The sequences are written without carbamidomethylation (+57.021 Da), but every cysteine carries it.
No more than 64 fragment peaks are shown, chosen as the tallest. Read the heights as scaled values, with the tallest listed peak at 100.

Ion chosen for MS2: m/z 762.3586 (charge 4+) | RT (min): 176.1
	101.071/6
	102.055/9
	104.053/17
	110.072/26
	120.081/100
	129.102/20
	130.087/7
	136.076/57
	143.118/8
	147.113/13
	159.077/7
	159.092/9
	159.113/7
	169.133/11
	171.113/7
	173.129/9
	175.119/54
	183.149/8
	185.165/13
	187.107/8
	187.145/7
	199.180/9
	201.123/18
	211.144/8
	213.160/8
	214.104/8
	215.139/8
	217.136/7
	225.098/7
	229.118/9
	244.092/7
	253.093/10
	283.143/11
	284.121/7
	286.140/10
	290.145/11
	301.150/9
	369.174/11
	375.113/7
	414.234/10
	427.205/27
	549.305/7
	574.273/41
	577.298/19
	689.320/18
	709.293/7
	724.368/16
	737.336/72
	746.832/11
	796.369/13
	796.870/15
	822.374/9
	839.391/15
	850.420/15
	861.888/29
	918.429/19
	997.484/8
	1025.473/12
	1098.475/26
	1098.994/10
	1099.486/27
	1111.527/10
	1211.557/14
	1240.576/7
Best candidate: KGDLYFN[+0.9840]SGDLLMVDHENFIYFHDR (almost certain, 99%)
Modified residues: deamidation on N7; Share of listed intensity explained: 82%; Cleavages seen: 20 of 24; Protein match: Long-chain fatty acid transport protein 2 (SLC27A2, O14975); Location: 456-480; Organism: Homo sapiens; Stretches of unproven order: K1-D3, S8-D10
Ion assignments:
	101.071/6 (?)
	102.055/9 (immonium E)
	104.053/17 (immonium M)
	110.072/26 (immonium H)
	120.081/100 (immonium F)
	129.102/20 (?)
	130.087/7 (?)
	136.076/57 (immonium Y)
	143.118/8 (?)
	147.113/13 (?)
	159.077/7 (?)
	159.092/9 (?)
	159.113/7 (?)
	169.133/11 (?)
	171.113/7 (?)
	173.129/9 (?)
	175.119/54 (y1)
	183.149/8 (?)
	185.165/13 (?)
	187.107/8 (?)
	187.145/7 (?)
	199.180/9 (?)
	201.123/18 (DL-CO internal)
	211.144/8 (?)
	213.160/8 (?)
	214.104/8 (y3++)
	215.139/8 (?)
	217.136/7 (?)
	225.098/7 (DH-CO internal)
	229.118/9 (DL internal)
	244.092/7 (EN internal)
	253.093/10 (DH internal)
	283.143/11 (b3-H2O)
	284.121/7 (b3-NH3)
	286.140/10 (GDL internal)
	290.145/11 (y2)
	301.150/9 (b3)
	369.174/11 (y5++)
	375.113/7 (N[+0.9840]SGD internal)
	414.234/10 (b4)
	427.205/27 (y3)
	549.305/7 (a5)
	574.273/41 (y4)
	577.298/19 (b5)
	689.320/18 (y10++)
	709.293/7 (?)
	724.368/16 (b6)
	737.336/72 (y5)
	746.832/11 (y11++)
	796.369/13 (y12++)
	796.870/15 (y12++ M+1)
	822.374/9 (b7-NH3)
	839.391/15 (b7)
	850.420/15 (y6)
	861.888/29 (y13++)
	918.429/19 (y14++)
	997.484/8 (y7)
	1025.473/12 (b18++)
	1098.475/26 (b10)
	1098.994/10 (b19++)
	1099.486/27 (b10 M+1)
	1111.527/10 (y8)
	1211.557/14 (b11)
	1240.576/7 (y9)

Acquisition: This sample is of Homo sapiens origin. Enzyme used for proteolysis: trypsin. Peptide fragmentation: HCD.